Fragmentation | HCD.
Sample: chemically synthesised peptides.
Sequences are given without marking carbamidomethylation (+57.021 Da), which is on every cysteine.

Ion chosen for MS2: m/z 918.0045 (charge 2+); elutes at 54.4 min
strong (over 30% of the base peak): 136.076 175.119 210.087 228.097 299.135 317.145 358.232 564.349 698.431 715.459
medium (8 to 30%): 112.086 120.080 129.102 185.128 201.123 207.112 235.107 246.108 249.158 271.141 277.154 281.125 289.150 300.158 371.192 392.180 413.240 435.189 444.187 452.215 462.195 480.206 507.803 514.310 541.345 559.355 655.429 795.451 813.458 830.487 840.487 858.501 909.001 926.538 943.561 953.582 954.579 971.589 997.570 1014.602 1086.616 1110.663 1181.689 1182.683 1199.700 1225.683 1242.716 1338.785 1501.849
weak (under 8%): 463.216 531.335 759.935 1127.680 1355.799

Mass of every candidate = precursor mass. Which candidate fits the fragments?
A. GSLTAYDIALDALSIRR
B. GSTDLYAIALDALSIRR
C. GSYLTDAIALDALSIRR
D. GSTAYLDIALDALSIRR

Answer: D
The number of matched b and y ions is 10 for A, 11 for B, 9 for C and 16 for D.

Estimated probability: 0.99
Marked peaks: 564.349 (y10(2+)), 175.119 (y1), 228.097 (b3-H2O), 715.459 (y6), 299.135 (b4-H2O), 698.431 (y6-NH3), 317.145 (b4), 136.076 (imm Y), 997.570 (y9-NH3), 1225.683 (y11-NH3), 813.458 (y7-NH3), 392.180 (internal YLD), 1110.663 (y10-NH3), 926.538 (y8-NH3), 1338.785 (y12-NH3), 235.107 (internal AY), 246.108 (b3), 1014.602 (y9), 1242.716 (y11), 462.195 (b5-H2O), 207.112 (internal AY-CO), 480.206 (b5), 452.215 (a5), 277.154 (internal YL), 289.150 (a4), 507.803 (y9(2+)), 249.158 (internal YL-CO), 1501.849 (y13-NH3), 185.128 (internal IA), 413.240 (internal LDIA), 830.487 (y7), 514.310 (y4-NH3), 371.192 (internal ALDA), 795.451 (y14(2+)), 909.001 (prec-H2O(2+)), 943.561 (y8), 112.086 (imm R-NH3), 201.123 (internal LS), 1355.799 (y12), 759.935 (y13(2+)), 463.216 (internal AYLD), 1127.680 (y10), 531.335 (y4)